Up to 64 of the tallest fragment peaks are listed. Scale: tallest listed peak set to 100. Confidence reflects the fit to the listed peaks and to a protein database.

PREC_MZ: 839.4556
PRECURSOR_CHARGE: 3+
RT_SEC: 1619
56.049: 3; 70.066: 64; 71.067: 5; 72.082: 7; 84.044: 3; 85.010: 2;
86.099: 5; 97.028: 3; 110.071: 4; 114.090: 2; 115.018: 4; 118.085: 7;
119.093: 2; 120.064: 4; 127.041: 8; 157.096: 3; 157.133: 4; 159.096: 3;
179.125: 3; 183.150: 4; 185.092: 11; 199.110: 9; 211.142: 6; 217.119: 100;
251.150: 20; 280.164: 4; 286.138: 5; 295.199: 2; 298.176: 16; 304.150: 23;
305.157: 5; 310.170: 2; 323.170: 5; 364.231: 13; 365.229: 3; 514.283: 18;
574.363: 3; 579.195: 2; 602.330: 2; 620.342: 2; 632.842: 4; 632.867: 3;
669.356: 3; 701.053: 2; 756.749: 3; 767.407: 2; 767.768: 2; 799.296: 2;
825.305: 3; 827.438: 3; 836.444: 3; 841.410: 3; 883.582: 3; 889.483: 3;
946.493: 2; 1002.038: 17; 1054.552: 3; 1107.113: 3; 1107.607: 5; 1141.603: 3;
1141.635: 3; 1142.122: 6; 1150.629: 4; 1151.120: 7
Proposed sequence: LHLPLPLVQSWMHQPPQPLSPT (very likely, 90%)
Modified residues: none; Calculated monoisotopic mass: 2515.3410 Da; Error: +1.6 ppm; Backbone bonds with an ion: 10 of 21; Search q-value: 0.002; Measured neutral mass: 2515.345 Da; Peptide ends: one end was not made by the enzyme; Order not fixed by the main ion series: L1-H2, P4-L5, P6-V8, Q9-Q14, P16-Q17, P18-L19
Peaks accounted for:
imm. P: 70.066
imm. P+i: 71.067
imm. V: 72.082
imm. Q-NH3: 84.044
imm. L/I: 86.099
imm. H: 110.071
y1: 120.064
SP-CO internal: 157.096
LP-CO internal: 183.150
SP internal: 185.092
y2-H2O: 199.110
LP internal: 211.142
y2: 217.119
b2: 251.150
PLS-H2O internal: 280.164
y3-H2O: 286.138
PLS internal: 298.176
y3: 304.150
QPP internal: 323.170
b3: 364.231
y5: 514.283
b5: 574.363
PPQPLS internal: 620.342
y8: 836.444
b8: 883.582
b15^2: 889.483
y9-H2O: 946.493
b17^2: 1002.038
b19^2: 1107.113
b19^2+i: 1107.607
b20-H2O^2: 1141.603
b20-NH3^2: 1142.122
b20^2: 1150.629

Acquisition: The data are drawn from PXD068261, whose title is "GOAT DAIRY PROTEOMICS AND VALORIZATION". Taxonomy: Capra hircus. Conditions of this sample: strain: Murciano-Granadina; material: mature milk whey; time: full lactation; method: reversed-phase LC-MS/MS, positive mode, Q-TOF. Cleavage enzyme: trypsin.